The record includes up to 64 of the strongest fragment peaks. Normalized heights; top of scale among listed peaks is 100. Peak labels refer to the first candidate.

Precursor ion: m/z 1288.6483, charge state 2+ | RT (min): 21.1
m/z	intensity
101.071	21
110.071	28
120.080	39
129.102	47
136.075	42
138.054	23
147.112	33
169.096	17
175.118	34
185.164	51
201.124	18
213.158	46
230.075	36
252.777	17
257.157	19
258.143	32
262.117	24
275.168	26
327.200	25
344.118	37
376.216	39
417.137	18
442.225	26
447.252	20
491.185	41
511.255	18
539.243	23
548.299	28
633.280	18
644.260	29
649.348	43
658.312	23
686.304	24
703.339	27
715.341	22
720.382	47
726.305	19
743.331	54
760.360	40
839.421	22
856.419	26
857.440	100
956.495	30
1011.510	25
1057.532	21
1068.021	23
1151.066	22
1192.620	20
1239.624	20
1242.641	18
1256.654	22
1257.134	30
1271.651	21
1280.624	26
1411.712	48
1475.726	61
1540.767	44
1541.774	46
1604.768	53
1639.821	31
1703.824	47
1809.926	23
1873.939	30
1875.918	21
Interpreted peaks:
* 857.440 = y8
* 1475.726 = y14
* 743.331 = b7-NH3
* 1604.768 = y15
* 185.164 = a2
* 720.382 = y7
* 129.102 = y1-H2O
* 1703.824 = y16
* 213.158 = b2
* 649.348 = y6
* 491.185 = internal-NDNF
* 760.360 = b7
* 120.080 = F immonium
* 376.216 = y3
* 344.118 = internal-NDN
* 230.075 = internal-ND
* 147.112 = y1
* 258.143 = y2-NH3
* 1873.939 = y18
* 956.495 = y9
* 548.299 = y5
* 110.071 = H immonium
* 703.339 = b6
* 856.419 = b8-NH3
* 442.225 = b4
* 275.168 = y2
* 327.200 = b3
* 686.304 = b6-NH3
* 262.117 = internal-NF
* 1068.021 = y20(2+)
* 539.243 = b5-NH3
* 839.421 = y8-H2O
* 1256.654 = p-CH4SO(2+)
* 101.071 = Q immonium
* 1271.651 = b12
* 447.252 = y4
* 257.157 = y2-H2O
* 201.124 = internal-TV
Candidate sequences:
#1 VINDNFGIVEGLM(ox)TTVHATTATQK	0.99
Modified residues: oxidation on M13 | Error: -5.1 ppm | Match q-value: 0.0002 | Measured neutral mass: 2575.282 Da

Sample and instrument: The sample was digested using trypsin. The mass spectrometer used was Q Exactive HF, with HCD as the fragmentation method.